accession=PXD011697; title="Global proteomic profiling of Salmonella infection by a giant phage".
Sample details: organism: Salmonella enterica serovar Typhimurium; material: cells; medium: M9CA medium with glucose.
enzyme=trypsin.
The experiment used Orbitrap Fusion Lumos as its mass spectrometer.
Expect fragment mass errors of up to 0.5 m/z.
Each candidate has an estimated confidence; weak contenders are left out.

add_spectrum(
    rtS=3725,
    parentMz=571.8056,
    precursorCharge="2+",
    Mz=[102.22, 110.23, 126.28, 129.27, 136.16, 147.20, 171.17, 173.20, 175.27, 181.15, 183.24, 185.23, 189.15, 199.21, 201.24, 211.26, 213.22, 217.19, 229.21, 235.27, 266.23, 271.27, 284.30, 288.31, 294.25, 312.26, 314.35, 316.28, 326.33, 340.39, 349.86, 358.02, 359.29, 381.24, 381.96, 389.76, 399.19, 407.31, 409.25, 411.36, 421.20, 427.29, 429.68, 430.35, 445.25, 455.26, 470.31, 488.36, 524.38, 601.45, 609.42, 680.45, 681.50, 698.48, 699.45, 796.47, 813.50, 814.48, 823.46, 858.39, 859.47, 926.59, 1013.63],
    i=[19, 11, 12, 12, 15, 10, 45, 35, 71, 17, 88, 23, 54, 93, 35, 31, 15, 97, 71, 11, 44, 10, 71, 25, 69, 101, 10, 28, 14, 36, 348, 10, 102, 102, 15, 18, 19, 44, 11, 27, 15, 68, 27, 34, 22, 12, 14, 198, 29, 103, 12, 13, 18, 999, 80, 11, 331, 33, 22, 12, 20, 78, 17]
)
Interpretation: ESIDPIEAIR (99%)
Modified residues: none
Elemental formula: C49H83N13O18
Backbone bonds with an ion: 8 of 9
Neutral mass: 1141.597 Da
Ion assignments:
175.27 → y1
189.15 → a2
199.21 → b2-H2O
217.19 → b2
288.31 → y2
312.26 → b3-H2O
349.86 → y6^2
359.29 → y3
407.31 → y7^2
427.29 → b4-H2O
445.25 → b4
488.36 → y4
524.38 → b5-H2O
601.45 → y5
698.48 → y6
699.45 → y6 13C
813.50 → y7
814.48 → y7 13C
926.59 → y8